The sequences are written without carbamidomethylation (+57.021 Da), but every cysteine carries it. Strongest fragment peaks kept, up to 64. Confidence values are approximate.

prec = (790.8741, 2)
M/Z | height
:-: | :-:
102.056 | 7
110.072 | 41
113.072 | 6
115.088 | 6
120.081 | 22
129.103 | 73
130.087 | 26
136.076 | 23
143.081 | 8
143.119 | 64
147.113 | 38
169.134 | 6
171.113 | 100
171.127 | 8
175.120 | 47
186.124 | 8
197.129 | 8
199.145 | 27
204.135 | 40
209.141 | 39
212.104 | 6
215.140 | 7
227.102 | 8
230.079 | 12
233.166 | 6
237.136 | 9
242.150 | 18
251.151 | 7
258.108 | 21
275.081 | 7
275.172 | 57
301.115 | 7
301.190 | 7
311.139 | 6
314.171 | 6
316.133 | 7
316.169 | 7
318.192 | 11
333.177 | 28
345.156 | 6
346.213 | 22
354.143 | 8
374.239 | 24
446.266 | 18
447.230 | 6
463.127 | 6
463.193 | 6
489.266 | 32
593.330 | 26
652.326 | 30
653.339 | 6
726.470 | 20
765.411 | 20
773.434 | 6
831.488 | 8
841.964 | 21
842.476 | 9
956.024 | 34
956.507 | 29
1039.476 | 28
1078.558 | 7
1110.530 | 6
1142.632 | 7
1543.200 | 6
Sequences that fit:
#1 VAADGGANCLYDVAGK - 0.99
Chemical formula: C66H105N19O24S
Calculated mass: 1579.7301 Da
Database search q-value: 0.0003
Taxon: Neurospora crassa
Residues the ladder does not order: V1-A2, D4-G6, N8-C9
Fragment matches: 147.113 y1; 204.135 y2; 275.172 y3; 374.239 y4; 489.266 y5; 652.326 y6; 765.411 y7; 1039.476 y9; 1110.530 y10; 171.113 b2; 242.150 b3; 129.103 y1-H2O; 130.087 y1-NH3; 186.124 y2-H2O; 143.119 a2; 115.088 internal AA-CO; 143.081 internal AA; 230.079 internal DGG; 258.108 internal AAD; 275.081 internal NC; 301.115 internal ADGG; 136.076 immonium Y

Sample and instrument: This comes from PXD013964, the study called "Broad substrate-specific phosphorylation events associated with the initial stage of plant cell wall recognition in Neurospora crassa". The sample is from Neurospora crassa. Sample conditions: strain: FGSC 2489; genotype: wild type; medium: Vogel's salts, pre-grown on 2% sucrose; treatment: D-xylose; dose: 2 mM; time: 2 minute. Proteins were digested with trypsin. Spectra from Q Exactive.